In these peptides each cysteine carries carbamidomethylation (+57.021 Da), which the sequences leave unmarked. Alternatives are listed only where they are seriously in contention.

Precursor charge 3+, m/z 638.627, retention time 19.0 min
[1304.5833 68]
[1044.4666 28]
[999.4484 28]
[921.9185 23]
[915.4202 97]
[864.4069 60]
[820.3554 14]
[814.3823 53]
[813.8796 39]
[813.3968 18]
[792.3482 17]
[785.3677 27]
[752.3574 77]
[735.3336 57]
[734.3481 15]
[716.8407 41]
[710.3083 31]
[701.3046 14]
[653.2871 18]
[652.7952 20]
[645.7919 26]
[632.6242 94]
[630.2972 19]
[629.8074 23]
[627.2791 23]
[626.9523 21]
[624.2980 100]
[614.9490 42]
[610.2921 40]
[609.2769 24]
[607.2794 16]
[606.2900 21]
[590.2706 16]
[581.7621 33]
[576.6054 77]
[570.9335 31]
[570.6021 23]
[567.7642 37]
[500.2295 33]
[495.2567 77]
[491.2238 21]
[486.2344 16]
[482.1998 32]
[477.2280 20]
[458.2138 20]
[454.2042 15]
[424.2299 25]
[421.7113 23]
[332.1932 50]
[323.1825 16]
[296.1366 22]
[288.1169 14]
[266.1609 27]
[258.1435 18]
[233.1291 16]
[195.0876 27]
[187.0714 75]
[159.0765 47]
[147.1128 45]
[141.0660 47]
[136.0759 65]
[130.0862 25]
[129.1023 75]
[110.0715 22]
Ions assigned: imm H = 110.0715; y1-H2O+ = 129.1023; y1-NH3+ = 130.0862; imm Y = 136.0759; y1+ = 147.1128; a2+ = 159.0765; b2+ = 187.0714; int. GH = 195.0876; y2-NH3+ = 258.1435; int. HK = 266.1609; b3+ = 288.1169; int. TGH = 296.1366; int. GHK = 323.1825; y3+ = 332.1932; int. TGHK = 424.2299; a5+ = 454.2042; y7++ = 458.2138; b5+ = 482.1998; b9-H2O++ = 491.2238; y4+ = 495.2567; b9++ = 500.2295; y14+++ = 576.6054; b10++ = 581.7621; y5-H2O+ = 606.2900; b6+ = 610.2921; y15+++ = 614.9490; y5+ = 624.2980; prec-H2O+++ = 632.6242; b11++ = 645.7919; y10++ = 652.7952; b12-H2O++ = 701.3046; b12++ = 710.3083; y11++ = 716.8407; y6-H2O+ = 734.3481; y6-NH3+ = 735.3336; y6+ = 752.3574; y12++ = 785.3677; y13++ = 813.8796; y13++ iso1 = 814.3823; b14++ = 820.3554; y14++ = 864.4069; y7+ = 915.4202; y15++ = 921.9185; b9+ = 999.4484; y8+ = 1044.4666; y10+ = 1304.5833
Possible peptides:
- ADTGHKPYEYQEYGQK [99%]
PTMs: none; Explained intensity: 82%; Stretches of unproven order: P7-Y8

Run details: Sample details: run type: standard. Method used for fragmentation: HCD. These are synthetic peptides, not a digest.